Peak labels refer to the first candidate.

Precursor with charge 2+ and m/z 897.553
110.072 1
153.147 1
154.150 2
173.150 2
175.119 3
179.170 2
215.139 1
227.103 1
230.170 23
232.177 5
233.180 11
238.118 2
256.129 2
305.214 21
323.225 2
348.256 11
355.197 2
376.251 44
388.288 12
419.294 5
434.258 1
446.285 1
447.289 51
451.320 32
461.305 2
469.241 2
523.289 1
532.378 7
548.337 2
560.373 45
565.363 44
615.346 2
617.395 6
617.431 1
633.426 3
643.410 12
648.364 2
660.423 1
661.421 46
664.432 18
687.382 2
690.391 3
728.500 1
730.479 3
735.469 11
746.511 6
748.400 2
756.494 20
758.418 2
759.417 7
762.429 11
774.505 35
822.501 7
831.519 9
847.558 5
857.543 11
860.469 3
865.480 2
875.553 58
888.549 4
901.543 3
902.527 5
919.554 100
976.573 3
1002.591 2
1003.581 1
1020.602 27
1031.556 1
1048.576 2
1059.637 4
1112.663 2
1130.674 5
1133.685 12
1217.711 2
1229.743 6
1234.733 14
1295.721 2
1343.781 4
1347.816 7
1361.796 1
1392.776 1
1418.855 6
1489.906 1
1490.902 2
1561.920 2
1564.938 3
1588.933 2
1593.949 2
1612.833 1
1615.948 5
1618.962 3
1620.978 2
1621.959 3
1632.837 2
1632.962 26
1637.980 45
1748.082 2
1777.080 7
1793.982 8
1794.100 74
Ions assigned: 451.320 y1 +K(tmtpro); 565.363 y2 +N; 664.432 y3 +V; 735.469 y4 +A; 822.501 y5 +S; 919.554 y6 +P; 1020.602 y7 +T; 1133.685 y8 +L; 1234.733 y9 +T; 1347.816 y10 +L; 1418.855 y11 +A; 376.251 b1 +(tmtpro)-A; 447.289 b2 +A; 560.373 b3 +L; 661.421 b4 +T; 774.505 b5 +L; 875.553 b6 +T; 1059.637 b8 +PS; 1130.674 b9 +A; 1229.743 b10 +V; 1343.781 b11 +N; 548.337 y2-NH3; 901.543 y6-H2O; 902.527 y6-NH3; 1002.591 y7-H2O; 1003.581 y7-NH3; 1217.711 y9-NH3; 643.410 b4-H2O; 756.494 b5-H2O; 857.543 b6-H2O; 1112.663 b9-H2O; 348.256 a1; 419.294 a2; 532.378 a3; 633.426 a4; 746.511 a5; 847.558 a6; 888.549 p-H2O++; 1794.100 p; 215.139 internal-LT; 238.118 internal-PSA-H2O; 256.129 internal-PSA; 355.197 internal-PSAV; 469.241 internal-PSAVN; 305.214 whole tag
Assignment: (tmtpro)-AALTLTPSAVNK(tmtpro) (prob. 99%)
PTMs: a TMTpro tag on the N-terminus and a TMTpro tag on K12 | Elemental formula: C68[13C]14H142N16[15N]4O23 | Calculated monoisotopic mass: 1793.0908 Da | Cleavages seen: 11 of 11 | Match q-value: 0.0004 | Measured neutral mass: 1793.091 Da | Stretches of unproven order: none

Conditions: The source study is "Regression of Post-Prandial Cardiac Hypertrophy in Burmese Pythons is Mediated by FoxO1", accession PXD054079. Sample: Python bivittatus. The sample: material: heart ventricle tissue; mixed: pooled feeding timepoints (TMT multiplex). Peptides were produced with trypsin as the protease. MS/MS acquired on Q Exactive HF-X. Fragments with a clear isotope pattern were recalculated as singly charged ions.